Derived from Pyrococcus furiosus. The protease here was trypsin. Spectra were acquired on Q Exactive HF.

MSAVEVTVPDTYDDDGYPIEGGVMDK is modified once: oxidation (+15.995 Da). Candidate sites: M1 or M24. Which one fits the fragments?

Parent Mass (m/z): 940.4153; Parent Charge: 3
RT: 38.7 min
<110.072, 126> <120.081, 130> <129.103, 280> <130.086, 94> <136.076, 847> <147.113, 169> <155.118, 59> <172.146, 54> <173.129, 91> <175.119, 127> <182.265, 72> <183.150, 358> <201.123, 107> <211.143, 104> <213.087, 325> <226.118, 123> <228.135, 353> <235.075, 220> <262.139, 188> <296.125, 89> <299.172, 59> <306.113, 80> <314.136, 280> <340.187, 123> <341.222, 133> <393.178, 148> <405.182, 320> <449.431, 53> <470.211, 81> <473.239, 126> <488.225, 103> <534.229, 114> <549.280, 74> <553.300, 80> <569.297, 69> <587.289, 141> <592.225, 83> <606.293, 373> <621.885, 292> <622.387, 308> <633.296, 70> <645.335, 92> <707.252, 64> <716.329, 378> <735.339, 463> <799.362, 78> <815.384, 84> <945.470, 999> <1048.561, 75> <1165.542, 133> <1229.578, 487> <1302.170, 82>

The modification is placed on M1, which gives M[+15.9949]SAVEVTVPDTYDDDGYPIEGGVMDK. Looking at y6 at 606.293, y7 at 735.339 and y9 at 945.470, the match is with M1, not with M24.

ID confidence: very high, 99%
Identified fragments: y9 (945.470), Y immonium (136.076), y7 (735.339), b7-H2O (716.329), y6 (606.293), int. PI-CO (183.150), int. PD (213.087), b4 (405.182), int. PDT (314.136), y1-H2O (129.103), b2 (235.075), y2 (262.139), y1 (147.113), y3 (393.178), y11 (1165.542), y9++ (473.239), int. PIE (340.187), b5 (534.229), int. VT (201.123), int. PI (211.143), y1-NH3 (130.086), int. VT-CO (173.129), int. PDT-H2O (296.125), b8-H2O (815.384), int. PDTYD (592.225), b3 (306.113), int. PIEGGV (553.300), y5 (549.280), b6 (633.296), b6-CH4SO (569.297), int. PDTYDD (707.252)